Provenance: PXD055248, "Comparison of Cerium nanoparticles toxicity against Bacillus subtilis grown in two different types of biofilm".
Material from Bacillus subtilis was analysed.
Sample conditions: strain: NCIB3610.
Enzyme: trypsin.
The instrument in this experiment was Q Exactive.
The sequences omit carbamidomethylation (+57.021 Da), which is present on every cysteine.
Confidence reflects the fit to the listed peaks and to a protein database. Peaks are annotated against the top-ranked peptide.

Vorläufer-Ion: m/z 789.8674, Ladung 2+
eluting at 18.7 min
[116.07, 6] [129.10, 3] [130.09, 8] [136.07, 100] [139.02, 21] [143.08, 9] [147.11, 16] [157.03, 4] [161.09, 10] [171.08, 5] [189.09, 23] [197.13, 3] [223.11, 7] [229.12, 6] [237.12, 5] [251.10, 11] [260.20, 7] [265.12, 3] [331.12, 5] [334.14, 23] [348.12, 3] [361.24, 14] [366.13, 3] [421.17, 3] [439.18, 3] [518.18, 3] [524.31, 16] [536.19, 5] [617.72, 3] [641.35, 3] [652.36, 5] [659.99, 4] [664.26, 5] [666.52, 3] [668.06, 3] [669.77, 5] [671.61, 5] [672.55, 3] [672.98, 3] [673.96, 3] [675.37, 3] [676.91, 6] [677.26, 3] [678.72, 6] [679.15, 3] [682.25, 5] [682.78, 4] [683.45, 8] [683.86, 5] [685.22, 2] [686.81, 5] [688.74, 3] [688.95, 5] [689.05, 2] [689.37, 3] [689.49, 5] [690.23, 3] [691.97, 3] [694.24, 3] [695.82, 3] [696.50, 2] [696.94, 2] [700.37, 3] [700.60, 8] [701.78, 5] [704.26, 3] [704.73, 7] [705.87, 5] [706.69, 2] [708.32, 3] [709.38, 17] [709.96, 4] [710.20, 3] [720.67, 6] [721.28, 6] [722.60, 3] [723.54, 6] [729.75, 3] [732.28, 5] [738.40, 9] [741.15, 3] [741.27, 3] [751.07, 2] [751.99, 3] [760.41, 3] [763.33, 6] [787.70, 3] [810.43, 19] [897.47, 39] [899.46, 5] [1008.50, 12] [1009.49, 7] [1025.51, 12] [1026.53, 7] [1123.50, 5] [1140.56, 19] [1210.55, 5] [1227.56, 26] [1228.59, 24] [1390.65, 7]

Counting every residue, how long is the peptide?
14 residues.

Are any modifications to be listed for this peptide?
Nope.

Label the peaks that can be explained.
136.07 [immonium Y], 897.47 [y8], 334.14 [b3-H2O], 189.09 [b2], 1140.56 [y10], 810.43 [y7], 709.38 [y6], 147.11 [y1], 524.31 [y4], 361.24 [y3], 1008.50 [y9-NH3], 1025.51 [y9], 251.10 [int YS], 161.09 [a2], 130.09 [y1-NH3], 260.20 [y2], 1390.65 [y12], 223.11 [int YS-CO], 1210.55 [y11-NH3], 237.12 [int TY-CO], 652.36 [y5], 536.19 [b5-H2O], 171.08 [b2-H2O], 664.26 [b6-H2O], 695.82 [y12^2+], 348.12 [int YSD-H2O], 366.13 [int YSD], 129.10 [y1-H2O], 421.17 [b4-H2O], 439.18 [b4], 265.12 [int TY]

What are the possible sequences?
#1 STYSDQSTGQYTLK - 0.99

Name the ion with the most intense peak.
You are looking at immonium Y at m/z 136.07, which corresponds to the immonium ion of tyrosine.

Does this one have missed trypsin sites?
No missed cleavages.